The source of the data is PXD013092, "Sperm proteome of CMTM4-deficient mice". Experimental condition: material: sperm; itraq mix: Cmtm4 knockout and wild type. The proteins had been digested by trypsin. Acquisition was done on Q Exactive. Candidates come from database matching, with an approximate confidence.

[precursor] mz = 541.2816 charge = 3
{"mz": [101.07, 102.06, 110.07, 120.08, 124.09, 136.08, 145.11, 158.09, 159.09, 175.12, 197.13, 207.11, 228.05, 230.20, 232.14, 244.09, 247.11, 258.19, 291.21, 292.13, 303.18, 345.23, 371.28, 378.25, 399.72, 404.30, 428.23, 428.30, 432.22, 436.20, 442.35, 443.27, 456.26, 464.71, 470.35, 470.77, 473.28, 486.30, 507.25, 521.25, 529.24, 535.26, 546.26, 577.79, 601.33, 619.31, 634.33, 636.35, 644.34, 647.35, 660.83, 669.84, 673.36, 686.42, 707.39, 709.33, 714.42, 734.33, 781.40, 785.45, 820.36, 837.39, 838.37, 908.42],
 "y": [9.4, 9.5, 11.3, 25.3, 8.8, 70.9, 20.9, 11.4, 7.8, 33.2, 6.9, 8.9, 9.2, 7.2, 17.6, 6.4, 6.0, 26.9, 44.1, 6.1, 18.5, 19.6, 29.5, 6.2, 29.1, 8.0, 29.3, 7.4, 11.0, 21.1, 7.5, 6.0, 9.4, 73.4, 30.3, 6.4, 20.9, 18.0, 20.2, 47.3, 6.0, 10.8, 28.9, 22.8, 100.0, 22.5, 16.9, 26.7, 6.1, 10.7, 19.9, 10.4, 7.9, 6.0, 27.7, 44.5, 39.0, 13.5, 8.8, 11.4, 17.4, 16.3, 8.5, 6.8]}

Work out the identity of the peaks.
101.07 is immonium Q; 102.06 is immonium E; 136.08 is immonium Y; 145.11 is whole tag; 158.09 is y1-NH3; 175.12 is y1; 230.20 is a1; 232.14 is y2; 244.09 is internal NE; 258.19 is b1; 292.13 is internal QY; 303.18 is y3; 371.28 is b2; 432.22 is y4; 486.30 is b3; 529.24 is y5-NH3; 546.26 is y5; 601.33 is b4; 686.42 is a5; 709.33 is y6; 714.42 is b5; 785.45 is b6; 820.36 is y7-NH3; 837.39 is y7; 908.42 is y8

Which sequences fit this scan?
1) (+144.10)-ILDDLAQYNEAGR (confidence 99%)

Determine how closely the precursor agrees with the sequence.
Since the calculated m/z is 541.2816, the error works out to 0.0 ppm.